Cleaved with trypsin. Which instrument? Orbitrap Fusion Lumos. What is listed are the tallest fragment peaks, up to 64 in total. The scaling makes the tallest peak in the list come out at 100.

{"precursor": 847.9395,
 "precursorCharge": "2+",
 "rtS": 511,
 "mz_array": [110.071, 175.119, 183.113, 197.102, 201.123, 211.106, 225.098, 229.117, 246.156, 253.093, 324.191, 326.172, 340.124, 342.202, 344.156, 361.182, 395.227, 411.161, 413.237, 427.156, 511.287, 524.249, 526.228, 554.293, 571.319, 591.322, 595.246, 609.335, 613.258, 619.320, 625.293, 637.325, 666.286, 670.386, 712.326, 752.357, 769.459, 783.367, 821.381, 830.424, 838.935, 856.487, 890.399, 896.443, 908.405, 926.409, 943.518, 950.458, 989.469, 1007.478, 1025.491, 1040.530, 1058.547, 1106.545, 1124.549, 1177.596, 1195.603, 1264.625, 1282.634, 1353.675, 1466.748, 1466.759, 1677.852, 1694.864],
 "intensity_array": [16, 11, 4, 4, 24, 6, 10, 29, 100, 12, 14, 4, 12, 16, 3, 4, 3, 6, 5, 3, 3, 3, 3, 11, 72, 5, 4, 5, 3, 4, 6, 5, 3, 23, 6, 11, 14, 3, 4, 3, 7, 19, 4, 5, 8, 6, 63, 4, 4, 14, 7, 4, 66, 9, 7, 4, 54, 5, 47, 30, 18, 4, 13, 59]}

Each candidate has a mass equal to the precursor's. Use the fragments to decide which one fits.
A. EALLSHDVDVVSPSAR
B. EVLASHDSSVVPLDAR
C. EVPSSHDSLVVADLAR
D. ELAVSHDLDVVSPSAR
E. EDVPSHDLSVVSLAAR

Best fit: B
The matched b and y ions number 3 for A, 20 for B, 5 for C, 10 for D and 2 for E.

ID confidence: 0.99
Fragment assignments: y2 (246.16); y5 (571.32); y10 (1058.55); y9 (943.52); precursor (1694.86); y11 (1195.60); y12 (1282.63); y13 (1353.68); b2 (229.12); a2 (201.12); y6 (670.39); y8 (856.49); H immonium (110.07); b3 (342.20); b3-H2O (324.19); y7 (769.46); b10-H2O (1007.48); internal HD (253.09); internal SHD (340.12); y5-NH3 (554.29); b7 (752.36); y1 (175.12); internal SH (225.10); b11-H2O (1106.55); b9-H2O (908.41); b10 (1025.49); b11 (1124.55); precursor-H2O^2+ (838.94); internal ASHD (411.16); b2-H2O (211.11); b4 (413.24); a6 (609.34); y12-H2O (1264.63); b6 (637.33); y3 (361.18); y14 (1466.76); y11-H2O (1177.60); b6-H2O (619.32); b8-H2O (821.38); internal SH-CO (197.10); internal PLD (326.17); y10-H2O (1040.53); b4-H2O (395.23); internal SHDS (427.16); y3-NH3 (344.16)